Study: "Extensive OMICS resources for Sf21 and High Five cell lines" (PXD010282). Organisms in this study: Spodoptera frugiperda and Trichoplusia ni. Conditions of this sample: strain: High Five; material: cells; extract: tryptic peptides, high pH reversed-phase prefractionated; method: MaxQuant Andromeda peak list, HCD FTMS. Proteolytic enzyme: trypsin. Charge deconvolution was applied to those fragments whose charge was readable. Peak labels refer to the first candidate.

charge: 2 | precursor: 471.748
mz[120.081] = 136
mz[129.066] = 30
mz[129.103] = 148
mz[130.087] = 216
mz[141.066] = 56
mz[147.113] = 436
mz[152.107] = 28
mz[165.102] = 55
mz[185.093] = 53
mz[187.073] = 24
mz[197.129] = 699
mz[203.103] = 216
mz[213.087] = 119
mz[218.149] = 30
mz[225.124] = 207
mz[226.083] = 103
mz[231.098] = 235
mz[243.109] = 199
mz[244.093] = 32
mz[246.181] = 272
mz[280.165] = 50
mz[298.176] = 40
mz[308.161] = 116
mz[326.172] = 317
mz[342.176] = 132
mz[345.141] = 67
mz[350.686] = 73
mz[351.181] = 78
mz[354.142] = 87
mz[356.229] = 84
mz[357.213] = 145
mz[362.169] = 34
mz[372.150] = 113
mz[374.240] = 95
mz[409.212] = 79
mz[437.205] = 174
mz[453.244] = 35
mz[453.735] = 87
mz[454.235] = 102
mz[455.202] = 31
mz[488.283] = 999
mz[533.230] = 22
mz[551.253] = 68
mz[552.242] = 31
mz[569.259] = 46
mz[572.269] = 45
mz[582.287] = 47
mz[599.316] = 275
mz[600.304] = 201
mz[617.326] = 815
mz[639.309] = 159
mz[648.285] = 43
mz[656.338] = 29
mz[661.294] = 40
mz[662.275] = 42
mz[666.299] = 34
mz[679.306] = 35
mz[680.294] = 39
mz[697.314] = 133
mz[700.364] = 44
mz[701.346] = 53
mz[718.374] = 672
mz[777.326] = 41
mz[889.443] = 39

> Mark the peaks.
147.113 y1, 246.181 y2, 374.240 y3, 488.283 y4, 617.326 y5, 718.374 y6, 225.124 b2, 326.172 b3, 569.259 b5, 697.314 b6, 129.103 y1-H2O, 130.087 y1-NH3, 356.229 y3-H2O, 357.213 y3-NH3, 599.316 y5-H2O, 600.304 y5-NH3, 700.364 y6-H2O, 701.346 y6-NH3, 350.686 y6-H2O²⁺, 351.181 y6-NH3²⁺, 308.161 b3-H2O, 437.205 b4-H2O, 551.253 b5-H2O, 679.306 b6-H2O, 680.294 b6-NH3, 197.129 a2, 298.176 a3, 203.103 int(TE-CO), 213.087 int(TE-H2O), 226.083 int(EN-H2O), 231.098 int(TE), 243.109 int(NQ), 244.093 int(EN), 342.176 int(NQV), 345.141 int(TEN), 354.142 int(ENQ-H2O), 372.150 int(ENQ)

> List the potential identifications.
(-17.03)-QLTENQVK, 99%

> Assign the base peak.
Ion: y4. m/z: 488.283. Corresponds to the last 4 residues (NQVK), charge 1+.

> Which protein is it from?
Serine/threonine-protein phosphatase (J9Z496, Spodoptera frugiperda), residues 22 to 29 (other genes whose proteins hold it: 2).

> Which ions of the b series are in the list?
b2, b3, b5 and b6.